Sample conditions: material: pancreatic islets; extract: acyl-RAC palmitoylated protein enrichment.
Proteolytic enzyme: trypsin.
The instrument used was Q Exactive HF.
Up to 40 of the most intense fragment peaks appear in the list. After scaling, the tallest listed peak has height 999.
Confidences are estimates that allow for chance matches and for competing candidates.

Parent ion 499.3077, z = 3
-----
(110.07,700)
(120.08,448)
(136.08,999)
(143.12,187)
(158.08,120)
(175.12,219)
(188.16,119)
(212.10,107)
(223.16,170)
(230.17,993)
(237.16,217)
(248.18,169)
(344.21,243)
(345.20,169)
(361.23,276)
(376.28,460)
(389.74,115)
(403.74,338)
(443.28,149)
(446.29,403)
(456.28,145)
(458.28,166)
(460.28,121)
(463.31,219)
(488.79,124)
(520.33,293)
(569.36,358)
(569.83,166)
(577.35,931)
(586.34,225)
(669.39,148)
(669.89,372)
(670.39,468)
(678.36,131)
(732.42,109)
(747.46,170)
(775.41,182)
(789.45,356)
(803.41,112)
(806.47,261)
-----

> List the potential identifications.
(+229.16)-RSLYGLGGSK(+229.16) - 99%

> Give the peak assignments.
136.08 -> imm(Y) | 230.17 -> cleaved tag | 237.16 -> b2²⁺ | 376.28 -> y1 | 403.74 -> b5²⁺ | 446.29 -> y2-NH3 | 456.28 -> b2-NH3 | 460.28 -> b6²⁺ | 463.31 -> y2 | 488.79 -> b7²⁺ | 520.33 -> y3 | 569.36 -> b3-NH3 | 577.35 -> y4 | 732.42 -> b4-NH3 | 747.46 -> y6 | 789.45 -> b5-NH3 | 806.47 -> b5

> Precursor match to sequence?
The computed m/z is 499.3047; the error is therefore +5.9 ppm.

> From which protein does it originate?
Keratin, type II cytoskeletal 6A (KRT6A, P02538, Homo sapiens), residues 59 to 68; number of other genes with the same peptide: 1.

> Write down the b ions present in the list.
b2, b5, b6 and b7.

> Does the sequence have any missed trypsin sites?
1 missed: after R1.